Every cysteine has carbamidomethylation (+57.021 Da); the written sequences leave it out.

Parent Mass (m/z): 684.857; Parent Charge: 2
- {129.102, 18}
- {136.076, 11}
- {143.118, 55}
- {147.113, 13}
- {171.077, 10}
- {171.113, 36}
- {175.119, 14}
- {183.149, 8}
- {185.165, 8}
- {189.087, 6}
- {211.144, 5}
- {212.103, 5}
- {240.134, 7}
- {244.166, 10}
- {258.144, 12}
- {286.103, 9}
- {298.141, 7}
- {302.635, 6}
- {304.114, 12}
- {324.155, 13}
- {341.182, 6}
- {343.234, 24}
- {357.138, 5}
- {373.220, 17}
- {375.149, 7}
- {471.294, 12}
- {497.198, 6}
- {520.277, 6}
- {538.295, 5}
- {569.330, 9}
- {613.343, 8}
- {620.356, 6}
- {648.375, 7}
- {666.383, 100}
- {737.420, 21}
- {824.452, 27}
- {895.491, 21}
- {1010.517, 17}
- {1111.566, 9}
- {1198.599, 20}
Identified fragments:
129.102	y1-H2O
143.118	a2
147.113	y1
171.077	internal ST-H2O
171.113	b2
189.087	internal ST
240.134	b3-H2O
258.144	b3
286.103	internal STD-H2O
304.114	internal STD
324.155	internal PPE
341.182	b4-H2O
343.234	y3
375.149	internal STDA
520.277	internal PPEPV
569.330	y5
648.375	y6-H2O
666.383	y6
737.420	y7
824.452	y8
895.491	y9
1010.517	y10
1111.566	y11
1198.599	y12
Sequence: AVSTDASAPPEPVK (confidence 99%)
Mods: none | Formula: C59H97N15O22 | Theoretical neutral mass: 1367.6933 Da | Share of listed intensity explained: 78% | Bond coverage: 10 of 13 | Protein match: Ferredoxin--NADP reductase, chloroplastic (LOC100844703, I1H1Z5) | Residues: 54-67 | Organism: Brachypodium distachyon | Neutral mass: 1367.699 Da | Order taken from the database: A1-V2, P10-E11, P12-V13

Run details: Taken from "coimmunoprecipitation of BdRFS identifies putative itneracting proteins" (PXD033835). Sample source (organism): Brachypodium distachyon. Conditions of this sample: material: leaf; health: healthy; extract: co-immunoprecipitation eluate, in-gel trypsin digest. The peptides come from proteins digested with trypsin. The peptide ions were fragmented by HCD; the mass spectrometer was Q Exactive HF.